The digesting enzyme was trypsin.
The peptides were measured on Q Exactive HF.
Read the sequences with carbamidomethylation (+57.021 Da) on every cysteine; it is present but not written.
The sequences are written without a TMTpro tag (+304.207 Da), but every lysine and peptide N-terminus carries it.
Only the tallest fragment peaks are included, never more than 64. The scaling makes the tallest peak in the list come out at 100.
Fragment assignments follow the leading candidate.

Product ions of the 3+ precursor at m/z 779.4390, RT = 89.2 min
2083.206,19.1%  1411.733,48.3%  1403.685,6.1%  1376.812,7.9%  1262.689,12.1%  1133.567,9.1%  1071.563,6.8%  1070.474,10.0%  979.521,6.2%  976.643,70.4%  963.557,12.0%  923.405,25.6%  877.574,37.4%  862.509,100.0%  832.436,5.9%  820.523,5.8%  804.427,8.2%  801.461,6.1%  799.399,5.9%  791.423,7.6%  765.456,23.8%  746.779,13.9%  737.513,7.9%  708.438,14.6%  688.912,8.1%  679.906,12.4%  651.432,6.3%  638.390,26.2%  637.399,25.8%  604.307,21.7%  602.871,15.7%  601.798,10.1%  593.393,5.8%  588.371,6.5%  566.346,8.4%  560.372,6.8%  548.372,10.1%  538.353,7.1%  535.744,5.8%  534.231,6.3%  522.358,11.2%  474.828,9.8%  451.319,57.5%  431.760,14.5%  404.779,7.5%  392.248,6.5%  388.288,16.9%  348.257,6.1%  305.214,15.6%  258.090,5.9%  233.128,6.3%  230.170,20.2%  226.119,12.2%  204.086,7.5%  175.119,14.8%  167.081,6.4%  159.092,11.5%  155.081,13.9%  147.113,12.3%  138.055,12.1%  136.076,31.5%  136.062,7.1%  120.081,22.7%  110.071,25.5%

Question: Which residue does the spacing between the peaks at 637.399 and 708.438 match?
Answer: Between the peaks lies a gap of 71.039, matching alanine (A), for which the residue mass is 71.037.

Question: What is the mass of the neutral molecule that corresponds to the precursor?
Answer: M = (m/z − 1.00728) × 3 = 2335.295 Da.

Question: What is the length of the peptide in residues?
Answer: It contains 13 residues.

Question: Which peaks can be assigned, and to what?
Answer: 451.319 (y1), 637.399 (y2), 708.438 (y3), 765.456 (y4), 862.509 (y5), 431.760 (y5(2+)), 963.557 (y6), 1262.689 (y9), 737.513 (b1), 404.779 (b2(2+)), 877.574 (b3-H3PO4), 976.643 (b4-H3PO4), 602.871 (b6-H3PO4(2+)), 638.390 (b7-H3PO4(2+)), 1376.812 (b8-H3PO4), 688.912 (b8-H3PO4(2+)), 746.779 (precursor-H3PO4(3+)), 155.081 (internal PG), 226.119 (internal PGA), 159.092 (imm. W), 305.214 (tag ion)

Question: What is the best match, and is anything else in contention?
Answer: KAS(ph)VPMATPGAWK (0.99)

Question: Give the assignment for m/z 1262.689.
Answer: m/z 1262.689 corresponds to y9, i.e. the last 9 residues (PMATPGAWK), charge 1+.

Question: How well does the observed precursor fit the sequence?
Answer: The error is +0.3 ppm, given a calculated m/z of 779.4388.

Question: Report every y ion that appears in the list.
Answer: y1, y2, y3, y4, y5, y6 and y9.